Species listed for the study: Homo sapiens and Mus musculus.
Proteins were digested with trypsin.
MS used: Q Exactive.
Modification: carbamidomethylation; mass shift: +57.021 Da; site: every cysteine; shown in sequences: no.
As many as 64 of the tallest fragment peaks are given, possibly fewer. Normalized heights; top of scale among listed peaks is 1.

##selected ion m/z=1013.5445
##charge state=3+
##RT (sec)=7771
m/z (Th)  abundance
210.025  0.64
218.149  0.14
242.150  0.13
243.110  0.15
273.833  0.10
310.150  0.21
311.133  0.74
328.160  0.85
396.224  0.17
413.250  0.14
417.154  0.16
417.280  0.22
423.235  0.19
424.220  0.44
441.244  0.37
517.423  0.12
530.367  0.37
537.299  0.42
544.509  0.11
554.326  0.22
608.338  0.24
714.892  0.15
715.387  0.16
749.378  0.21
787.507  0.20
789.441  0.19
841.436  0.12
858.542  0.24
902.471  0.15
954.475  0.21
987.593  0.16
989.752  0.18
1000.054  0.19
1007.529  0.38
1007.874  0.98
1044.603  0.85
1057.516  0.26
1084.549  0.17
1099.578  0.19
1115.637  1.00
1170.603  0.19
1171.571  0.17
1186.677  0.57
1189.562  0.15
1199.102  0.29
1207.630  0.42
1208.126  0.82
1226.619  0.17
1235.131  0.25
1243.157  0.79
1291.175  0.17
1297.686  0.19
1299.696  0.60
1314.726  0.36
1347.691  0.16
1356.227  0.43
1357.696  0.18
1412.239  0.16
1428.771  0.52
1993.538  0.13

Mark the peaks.
y2 218.149
int(QI) 242.150
int(NQ) 243.110
b3-H2O 310.150
b3-NH3 311.133
b3 328.160
a4 413.250
y4 417.280
b4-H2O 423.235
b4-NH3 424.220
b4 441.244
y5 530.367
b5-NH3 537.299
b5 554.326
b6-NH3 608.338
y15(2+) 714.892
y15(2+) 13C 715.387
b14(2+) 749.378
y8 787.507
b8 841.436
y9 858.542
y10 987.593
precursor-H2O(3+) 1007.529
precursor-NH3(3+) 1007.874
y11 1044.603
y22(2+) 1099.578
y12 1115.637
y13 1186.677
y24-NH3(2+) 1199.102
y24(2+) 1207.630
y24(2+) 13C 1208.126
y25(2+) 1243.157
y26-NH3(2+) 1291.175
y14-NH3 1297.686
y26(2+) 1299.696
y14 1314.726
y27(2+) 1356.227
y15 1428.771

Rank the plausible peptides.
  QAQILASEAEKAEQINQAAGEASAVLAKAK | 0.99

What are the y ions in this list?
y2, y4, y5, y8, y9, y10, y11, y12, y13, y14, y15, y22, y24, y25, y26 and y27.

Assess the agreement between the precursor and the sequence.
That is an error of +2.4 ppm, since the calculated m/z is 1013.5421.

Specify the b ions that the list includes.
b3, b4, b5, b8 and b14.

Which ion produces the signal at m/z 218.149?
m/z 218.149, ion y2, the last 2 residues (AK), charge 1+.